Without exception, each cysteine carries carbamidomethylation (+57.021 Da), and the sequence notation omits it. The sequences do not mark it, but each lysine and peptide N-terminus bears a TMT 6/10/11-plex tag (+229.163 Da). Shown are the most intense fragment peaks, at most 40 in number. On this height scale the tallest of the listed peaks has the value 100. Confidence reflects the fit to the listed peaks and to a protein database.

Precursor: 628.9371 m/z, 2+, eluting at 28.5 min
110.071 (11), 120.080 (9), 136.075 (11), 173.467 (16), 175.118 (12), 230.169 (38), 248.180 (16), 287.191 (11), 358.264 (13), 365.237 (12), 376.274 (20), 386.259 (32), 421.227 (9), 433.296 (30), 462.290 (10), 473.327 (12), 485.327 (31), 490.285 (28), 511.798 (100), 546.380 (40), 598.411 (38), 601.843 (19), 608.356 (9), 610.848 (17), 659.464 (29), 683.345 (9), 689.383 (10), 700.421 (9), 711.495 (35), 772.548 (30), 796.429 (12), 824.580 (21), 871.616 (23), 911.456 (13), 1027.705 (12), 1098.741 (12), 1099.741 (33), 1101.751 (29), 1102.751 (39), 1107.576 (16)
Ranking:
#1 GVVLILGK, 99%
Chemical formula: C54[13C]8H111N11[15N]2O13
Calculated monoisotopic mass: 1255.8633 Da
Precursor mass error: -2.9 ppm
Matched intensity: 45%
Backbone bonds with an ion: 7 of 7
Protein: Protein HIR (CTHT_0040880, G0SA37)
Position in protein: 1012-1019
Taxon: Chaetomium thermophilum
Observed mass: 1255.860 Da
Order not fixed by the main ion series: none
Fragment matches:
- y1, 376.274
- y2, 433.296
- y3, 546.380
- y4, 659.464
- y5, 772.548
- y6, 871.616
- b1, 287.191
- b2, 386.259
- b3, 485.327
- b4, 598.411
- b5, 711.495
- b6, 824.580
- a2, 358.264
- cleaved tag, 230.169

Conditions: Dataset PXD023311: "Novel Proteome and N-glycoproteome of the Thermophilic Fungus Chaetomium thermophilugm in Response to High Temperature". Sampled organism(s): Thermochaetoides thermophila. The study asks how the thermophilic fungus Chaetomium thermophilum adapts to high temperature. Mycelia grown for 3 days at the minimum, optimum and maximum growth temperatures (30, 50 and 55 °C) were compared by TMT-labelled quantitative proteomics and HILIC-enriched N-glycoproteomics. Recorded for this sample: strain: CGMCC 3.17990; material: mycelium; medium: CCM medium; time: 3 days growth; temperature: 30, 50 and 55 °C mixed in one TMT set; fraction: 17. Digestion protease: trypsin. Fragmentation was carried out by HCD, with Q Exactive Plus as the instrument.